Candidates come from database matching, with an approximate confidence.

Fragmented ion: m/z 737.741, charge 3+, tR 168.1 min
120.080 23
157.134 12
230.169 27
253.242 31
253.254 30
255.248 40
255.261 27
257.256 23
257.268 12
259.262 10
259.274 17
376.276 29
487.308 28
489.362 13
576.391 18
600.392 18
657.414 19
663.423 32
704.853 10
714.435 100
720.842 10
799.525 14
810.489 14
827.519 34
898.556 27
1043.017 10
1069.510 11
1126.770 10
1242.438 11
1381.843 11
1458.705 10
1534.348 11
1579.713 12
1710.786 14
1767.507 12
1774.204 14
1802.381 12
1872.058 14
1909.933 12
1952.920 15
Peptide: (tmt)-GVTLGGLALDDC(cam)FSSLK(tmt) - 99%
Formula: C92[13C]8H165N21[15N]2O30S
Intensity explained: 50%
Backbone bonds with an ion: 11 of 16
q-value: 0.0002
Protein: Receptor ligand binding region domain-containing protein (MGAL_10B066562, A0A8B6ECP3)
Protein positions: 509-525
Peak labels:
Imm-F: 120.080
cleaved tag: 230.169
y1: 376.276
b3: 487.308
y2: 489.362
y3: 576.391
b4: 600.392
b5: 657.414
y4: 663.423
b6: 714.435
a7: 799.525
y5: 810.489
b7: 827.519
b8: 898.556

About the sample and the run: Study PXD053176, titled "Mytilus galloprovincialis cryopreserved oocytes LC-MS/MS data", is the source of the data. The sample originates from Mytilus galloprovincialis. The study tests how two cryoprotectants, dimethyl sulfoxide and ethylene glycol, affect Mediterranean mussel oocytes, either alone with flash freezing or followed by monitored slow freezing, against seawater controls. Oocytes from four females were split into five treatments. The 20 samples were TMT-labelled and pooled, so each run holds a mix of conditions. Experimental condition: material: oocytes; multiplexed conditions: seawater control, DMSO 1.5 M, ethylene glycol 1.5 M, each cryoprotectant with flash freezing or monitored slow freezing; fraction: 6. For digestion, trypsin was used. Which instrument? LTQ Orbitrap Elite.